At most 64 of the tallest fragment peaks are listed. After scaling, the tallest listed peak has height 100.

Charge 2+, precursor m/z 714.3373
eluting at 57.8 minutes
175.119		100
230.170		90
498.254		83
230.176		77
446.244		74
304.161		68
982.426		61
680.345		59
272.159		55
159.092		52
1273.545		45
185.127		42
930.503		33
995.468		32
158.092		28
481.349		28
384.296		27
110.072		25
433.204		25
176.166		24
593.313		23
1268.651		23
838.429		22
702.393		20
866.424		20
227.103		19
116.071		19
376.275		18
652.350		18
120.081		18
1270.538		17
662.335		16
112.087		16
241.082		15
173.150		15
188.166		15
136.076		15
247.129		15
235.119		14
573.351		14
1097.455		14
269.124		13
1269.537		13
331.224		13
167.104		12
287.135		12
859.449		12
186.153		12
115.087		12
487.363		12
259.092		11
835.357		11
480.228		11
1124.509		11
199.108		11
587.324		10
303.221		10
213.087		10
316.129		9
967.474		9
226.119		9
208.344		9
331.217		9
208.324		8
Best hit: (tmt)-TDFSWEEER
Probability: 99%
Modified residues: a TMT 6/10/11-plex tag on the N-terminus
Molecular formula: C60[13C]4H91N14[15N]O22
Calculated monoisotopic mass: 1426.6568 Da
Share of listed intensity explained: 49%
Backbone bonds with an ion: 8 of 8
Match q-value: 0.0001
Source protein: Small ribosomal subunit protein mS27 (MRPS27, Q92552)
Observed mass: 1426.660 Da
Stretches of unproven order: none
Peak assignments:
- 175.119: y_1+
- 304.161: y_2+
- 433.204: y_3+
- 835.357: y_6+
- 982.426: y_7+
- 1097.455: y_8+
- 331.217: b_1+
- 446.244: b_2+
- 593.313: b_3+
- 680.345: b_4+
- 866.424: b_5+
- 995.468: b_6+
- 1124.509: b_7+
- 158.092: y_1-NH3+
- 287.135: y_2-NH3+
- 662.335: b_4-H2O+
- 303.221: a_1+
- 652.350: a_4+
- 838.429: a_5+
- 967.474: a_6+
- 112.087: Imm-R-NH3
- 120.081: Imm-F
- 159.092: Imm-W
- 230.170: whole tag

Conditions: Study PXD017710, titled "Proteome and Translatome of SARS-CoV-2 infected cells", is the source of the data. Sample: Homo sapiens. Conditions of this sample: run type: fraction series; material: cells; fraction: 1. Protein digestion was performed with trypsin. For these measurements the instrument was Q Exactive HF and fragmentation was done by HCD.